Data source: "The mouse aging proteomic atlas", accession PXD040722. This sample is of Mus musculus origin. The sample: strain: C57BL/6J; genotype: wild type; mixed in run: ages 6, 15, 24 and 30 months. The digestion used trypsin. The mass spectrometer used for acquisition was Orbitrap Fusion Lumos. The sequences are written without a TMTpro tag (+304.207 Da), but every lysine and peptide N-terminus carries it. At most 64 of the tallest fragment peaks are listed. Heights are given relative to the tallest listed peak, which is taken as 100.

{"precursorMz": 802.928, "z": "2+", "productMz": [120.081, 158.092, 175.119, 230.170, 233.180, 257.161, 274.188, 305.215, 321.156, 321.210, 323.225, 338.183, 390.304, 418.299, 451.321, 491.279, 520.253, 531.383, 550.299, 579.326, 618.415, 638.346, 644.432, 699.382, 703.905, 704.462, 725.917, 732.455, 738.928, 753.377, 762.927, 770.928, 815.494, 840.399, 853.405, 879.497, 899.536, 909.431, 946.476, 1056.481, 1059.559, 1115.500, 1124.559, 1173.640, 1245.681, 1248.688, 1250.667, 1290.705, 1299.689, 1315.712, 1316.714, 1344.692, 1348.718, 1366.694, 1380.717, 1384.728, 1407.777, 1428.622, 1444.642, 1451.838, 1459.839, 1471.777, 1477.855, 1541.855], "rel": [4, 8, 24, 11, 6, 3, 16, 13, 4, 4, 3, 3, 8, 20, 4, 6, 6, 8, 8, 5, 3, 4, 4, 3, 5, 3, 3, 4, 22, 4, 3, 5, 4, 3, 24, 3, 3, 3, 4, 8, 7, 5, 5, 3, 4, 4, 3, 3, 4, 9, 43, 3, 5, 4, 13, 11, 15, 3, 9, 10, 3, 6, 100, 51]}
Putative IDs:
1) LLSNM[Oxidation]M[Oxidation]LQYR (very strong, 99%)
Molecular formula: C63[13C]7H118N16[15N]2O20S2 | Calculated mass: 1603.8387 Da | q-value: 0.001 | Species: Mus musculus | Precursor neutral mass: 1603.841 Da | Order not fixed by the main ion series: L7-Q8
Peak annotations: 158.09 (y1-NH3), 175.12 (y1), 305.22 (tag ion), 321.16 (y2-NH3), 338.18 (y2), 390.30 (a1), 418.30 (b1), 531.38 (b2), 579.33 (y4), 618.42 (b3), 704.46 (a4), 732.46 (b4), 770.93 (p-CH4SO 2+), 815.49 (b5-CH4SO), 879.50 (b5)